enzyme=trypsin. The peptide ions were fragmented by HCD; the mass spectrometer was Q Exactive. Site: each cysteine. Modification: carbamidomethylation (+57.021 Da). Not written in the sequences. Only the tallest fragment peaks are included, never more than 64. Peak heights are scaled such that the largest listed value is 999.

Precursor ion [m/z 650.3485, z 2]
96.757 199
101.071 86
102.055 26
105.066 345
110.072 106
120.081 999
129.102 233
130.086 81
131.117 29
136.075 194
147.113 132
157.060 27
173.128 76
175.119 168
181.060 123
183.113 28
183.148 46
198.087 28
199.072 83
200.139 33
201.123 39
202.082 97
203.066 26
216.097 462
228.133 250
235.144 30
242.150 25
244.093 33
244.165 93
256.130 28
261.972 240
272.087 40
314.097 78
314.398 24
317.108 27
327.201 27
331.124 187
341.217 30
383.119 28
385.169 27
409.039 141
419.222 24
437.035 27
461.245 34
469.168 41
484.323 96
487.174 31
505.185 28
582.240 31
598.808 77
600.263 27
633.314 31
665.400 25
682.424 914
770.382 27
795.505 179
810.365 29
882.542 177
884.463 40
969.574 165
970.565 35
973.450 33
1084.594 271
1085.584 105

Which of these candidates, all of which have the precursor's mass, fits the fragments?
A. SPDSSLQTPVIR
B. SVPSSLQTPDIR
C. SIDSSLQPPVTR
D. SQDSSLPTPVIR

It's D: SQDSSLPTPVIR. Matching the b and y ions to the spectrum gives 2 for A, 1 for B, 2 for C and 10 for D.

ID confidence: 99%
Marked peaks: 682.424 (y6+) | 216.097 (b2+) | 1084.594 (y10+) | 331.124 (b3+) | 795.505 (y7+) | 882.542 (y8+) | 175.119 (y1+) | 969.574 (y9+) | 484.323 (y4+) | 101.071 (imm Q) | 199.072 (b2-NH3+) | 314.097 (b3-NH3+) | 487.174 (b5-H2O+) | 505.185 (b5+) | 198.087 (b2-H2O+) | 600.263 (b6-H2O+) | 665.400 (y6-NH3+)